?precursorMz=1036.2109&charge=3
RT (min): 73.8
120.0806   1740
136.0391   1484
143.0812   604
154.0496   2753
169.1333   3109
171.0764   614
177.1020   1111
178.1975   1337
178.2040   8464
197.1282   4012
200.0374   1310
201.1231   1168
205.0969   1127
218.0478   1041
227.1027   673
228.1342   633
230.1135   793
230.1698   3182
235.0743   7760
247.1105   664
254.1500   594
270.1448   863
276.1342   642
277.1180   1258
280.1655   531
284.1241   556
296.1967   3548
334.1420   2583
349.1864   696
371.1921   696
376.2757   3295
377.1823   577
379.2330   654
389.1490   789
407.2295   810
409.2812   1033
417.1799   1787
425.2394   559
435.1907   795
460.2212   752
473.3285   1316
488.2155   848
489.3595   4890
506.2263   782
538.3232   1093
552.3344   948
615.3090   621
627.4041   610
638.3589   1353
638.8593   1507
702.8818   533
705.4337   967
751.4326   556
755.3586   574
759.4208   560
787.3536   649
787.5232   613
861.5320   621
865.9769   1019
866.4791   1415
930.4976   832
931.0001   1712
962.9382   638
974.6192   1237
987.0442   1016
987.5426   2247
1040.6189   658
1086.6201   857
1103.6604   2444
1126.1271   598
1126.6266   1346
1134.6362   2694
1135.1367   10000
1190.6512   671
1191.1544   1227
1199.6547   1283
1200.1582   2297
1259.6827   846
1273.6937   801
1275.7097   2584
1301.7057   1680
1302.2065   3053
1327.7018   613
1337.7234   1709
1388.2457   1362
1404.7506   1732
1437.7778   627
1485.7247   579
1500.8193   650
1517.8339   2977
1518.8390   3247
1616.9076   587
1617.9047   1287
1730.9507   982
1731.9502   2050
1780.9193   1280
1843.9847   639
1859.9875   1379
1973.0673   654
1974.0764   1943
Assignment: SM(+15.99)VTAGFEPVVIENVLEGDELRTDLK(+229.16)
Reliability: near certain
Share of listed intensity explained: 51%
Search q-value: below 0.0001
Species: Mus musculus
Precursor neutral mass: 3105.611 Da
Order not shown by the fragments: S1-M2, G6-E8, P9-V11, G18-D19, T23-D24
Annotated peaks: 120.0806 -> immonium F, 171.0764 -> b2-CH4SO, 230.1135 -> int(TAG), 230.1698 -> whole tag, 235.0743 -> b2, 270.1448 -> b3-CH4SO, 276.1342 -> int(AGF), 296.1967 -> int(PVV), 334.1420 -> b3, 371.1921 -> b4-CH4SO, 376.2757 -> y1, 377.1823 -> int(TAGF), 409.2812 -> int(PVVI), 417.1799 -> b4-H2O, 425.2394 -> int(EPVV), 435.1907 -> b4, 488.2155 -> b5-H2O, 489.3595 -> y2, 506.2263 -> b5, 538.3232 -> int(PVVIE), 552.3344 -> y7++, 638.3589 -> y9++, 638.8593 -> y9++ isotope, 702.8818 -> y10++, 705.4337 -> y4, 759.4208 -> y11++, 861.5320 -> y5, 865.9769 -> y13++, 866.4791 -> y13++ isotope, 930.4976 -> y14++, 931.0001 -> y14++ isotope, 974.6192 -> y6, 987.0442 -> y15++, 987.5426 -> y15++ isotope, 1103.6604 -> y7, 1126.1271 -> y18-NH3++, 1126.6266 -> y18-NH3++ isotope, 1134.6362 -> y18++, 1190.6512 -> y19-NH3++, 1191.1544 -> y19-NH3++ isotope, 1275.7097 -> y9, 1404.7506 -> y10, 1500.8193 -> y11-NH3, 1517.8339 -> y11, 1518.8390 -> y11 isotope, 1616.9076 -> y12, 1730.9507 -> y13, 1859.9875 -> y14, 1973.0673 -> y15

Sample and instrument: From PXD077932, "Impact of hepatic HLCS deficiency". The sample analysed here came from Mus musculus. Sample conditions: run type: fraction series; material: liver; genotype: Hlcs floxed; time: 24 h fasted; tmt mix: eGFP-injected control and iCre-injected Hlcs liver knockout; fraction: 17. For digestion, trypsin was used. Note that the data were acquired on Orbitrap Fusion Lumos with HCD fragmentation.